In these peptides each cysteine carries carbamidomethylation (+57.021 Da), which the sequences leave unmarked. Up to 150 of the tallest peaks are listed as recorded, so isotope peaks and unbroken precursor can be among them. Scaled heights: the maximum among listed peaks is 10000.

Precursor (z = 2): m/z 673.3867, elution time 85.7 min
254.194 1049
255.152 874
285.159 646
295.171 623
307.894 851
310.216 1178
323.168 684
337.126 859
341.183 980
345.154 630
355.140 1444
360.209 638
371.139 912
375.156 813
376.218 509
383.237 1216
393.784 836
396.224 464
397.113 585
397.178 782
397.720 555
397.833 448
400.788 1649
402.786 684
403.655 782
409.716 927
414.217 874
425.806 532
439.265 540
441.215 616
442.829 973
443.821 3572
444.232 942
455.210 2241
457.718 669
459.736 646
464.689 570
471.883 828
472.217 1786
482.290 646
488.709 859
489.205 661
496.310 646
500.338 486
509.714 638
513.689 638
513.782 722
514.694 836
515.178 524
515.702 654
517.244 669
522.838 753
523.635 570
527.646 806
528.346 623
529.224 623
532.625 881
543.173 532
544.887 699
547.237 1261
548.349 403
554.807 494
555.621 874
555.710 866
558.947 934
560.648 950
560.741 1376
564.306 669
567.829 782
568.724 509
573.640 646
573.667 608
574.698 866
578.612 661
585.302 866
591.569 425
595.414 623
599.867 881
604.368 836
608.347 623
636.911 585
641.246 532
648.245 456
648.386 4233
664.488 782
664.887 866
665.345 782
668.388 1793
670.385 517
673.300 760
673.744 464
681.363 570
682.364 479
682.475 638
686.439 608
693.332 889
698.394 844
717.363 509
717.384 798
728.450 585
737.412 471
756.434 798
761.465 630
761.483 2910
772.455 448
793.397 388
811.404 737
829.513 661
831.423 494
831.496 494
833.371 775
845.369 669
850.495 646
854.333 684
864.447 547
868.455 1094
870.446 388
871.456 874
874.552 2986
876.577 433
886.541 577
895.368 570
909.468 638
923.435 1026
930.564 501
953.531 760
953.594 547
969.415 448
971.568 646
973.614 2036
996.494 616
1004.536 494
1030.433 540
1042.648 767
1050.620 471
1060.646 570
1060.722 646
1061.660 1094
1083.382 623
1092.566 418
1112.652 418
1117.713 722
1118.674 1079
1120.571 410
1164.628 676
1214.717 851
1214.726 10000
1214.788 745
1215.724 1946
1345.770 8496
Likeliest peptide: MPGSVLLTSLLSK (90%)
Mods: none | Precursor error: -7.3 ppm | Explained intensity: 29% | Bond coverage: 6 of 12 | Protein match: NLR family pyrin domain containing 8 (NLRP8, E1BL33) | Taxon: Bos taurus | Precursor neutral mass: 1344.759 Da
Identified fragments: 1214.726 [y12] | 1345.770 [prec] | 648.386 [y6] | 874.552 [y8] | 761.483 [y7] | 973.614 [y9] | 1215.724 [y12 13C] | 472.217 [b5] | 355.140 [b4-18] | 868.455 [b9-18] | 585.302 [b6] | 698.394 [b7] | 1042.648 [y10-18] | 1060.646 [y10] | 670.385 [a7]

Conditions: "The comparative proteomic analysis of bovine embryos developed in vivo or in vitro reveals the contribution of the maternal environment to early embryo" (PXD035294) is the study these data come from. Species: Bos taurus. Experimental condition: material: pool of 4 embryos; time: 4-6 cell stage. The peptides come from proteins digested with trypsin. Acquired on timsTOF.